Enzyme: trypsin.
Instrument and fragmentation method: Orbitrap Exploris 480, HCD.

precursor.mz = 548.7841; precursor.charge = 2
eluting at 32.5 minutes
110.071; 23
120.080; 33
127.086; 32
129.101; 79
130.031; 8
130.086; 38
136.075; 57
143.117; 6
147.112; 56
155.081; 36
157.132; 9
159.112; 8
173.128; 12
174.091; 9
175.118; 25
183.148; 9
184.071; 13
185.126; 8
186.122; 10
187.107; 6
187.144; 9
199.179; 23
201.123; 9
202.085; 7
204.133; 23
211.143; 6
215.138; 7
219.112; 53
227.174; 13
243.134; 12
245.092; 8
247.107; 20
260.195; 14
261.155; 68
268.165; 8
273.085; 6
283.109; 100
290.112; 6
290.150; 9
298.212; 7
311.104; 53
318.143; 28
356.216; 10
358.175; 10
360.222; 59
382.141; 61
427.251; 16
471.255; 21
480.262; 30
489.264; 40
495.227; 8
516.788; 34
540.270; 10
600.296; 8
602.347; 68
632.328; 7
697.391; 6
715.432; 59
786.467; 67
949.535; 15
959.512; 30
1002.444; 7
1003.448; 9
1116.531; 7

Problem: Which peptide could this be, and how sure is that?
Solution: {"M(+15.99)YAIIEVGGK": "firm, 99%"}

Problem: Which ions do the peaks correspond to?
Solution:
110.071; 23 unassigned
120.080; 33 unassigned
127.086; 32 unassigned
129.101; 79 y1-H2O
130.031; 8 unassigned
130.086; 38 y1-NH3
136.075; 57 imm. Y
143.117; 6 unassigned
147.112; 56 y1
155.081; 36 unassigned
157.132; 9 int(AI-CO)
159.112; 8 unassigned
173.128; 12 unassigned
174.091; 9 unassigned
175.118; 25 unassigned
183.148; 9 unassigned
184.071; 13 unassigned
185.126; 8 int(AI)
186.122; 10 y2-H2O
187.107; 6 y2-NH3
187.144; 9 unassigned
199.179; 23 int(II-CO)
201.123; 9 unassigned
202.085; 7 unassigned
204.133; 23 y2
211.143; 6 unassigned
215.138; 7 int(IE-CO)
219.112; 53 unassigned
227.174; 13 int(II)
243.134; 12 int(IE)
245.092; 8 unassigned
247.107; 20 b2-CH4SO
260.195; 14 unassigned
261.155; 68 y3
268.165; 8 unassigned
273.085; 6 unassigned
283.109; 100 a2
290.112; 6 unassigned
290.150; 9 unassigned
298.212; 7 int(AII)
311.104; 53 b2
318.143; 28 b3-CH4SO
356.216; 10 int(IIE)
358.175; 10 unassigned
360.222; 59 y4
382.141; 61 b3
427.251; 16 int(AIIE)
471.255; 21 y5-H2O
480.262; 30 unassigned
489.264; 40 y5
495.227; 8 b4
516.788; 34 precursor-CH4SO(2+)
540.270; 10 precursor-NH3(2+)
600.296; 8 unassigned
602.347; 68 y6
632.328; 7 unassigned
697.391; 6 unassigned
715.432; 59 y7
786.467; 67 y8
949.535; 15 y9
959.512; 30 unassigned
1002.444; 7 unassigned
1003.448; 9 unassigned
1116.531; 7 unassigned

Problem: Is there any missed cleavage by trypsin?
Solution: None were missed.

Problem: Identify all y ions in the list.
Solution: y1, y2, y3, y4, y5, y6, y7, y8 and y9.

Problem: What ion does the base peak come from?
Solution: That's a2 at m/z 283.109, in other words the first 2 residues (MY), charge 1+, minus CO.

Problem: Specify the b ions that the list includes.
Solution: b2, b3 and b4.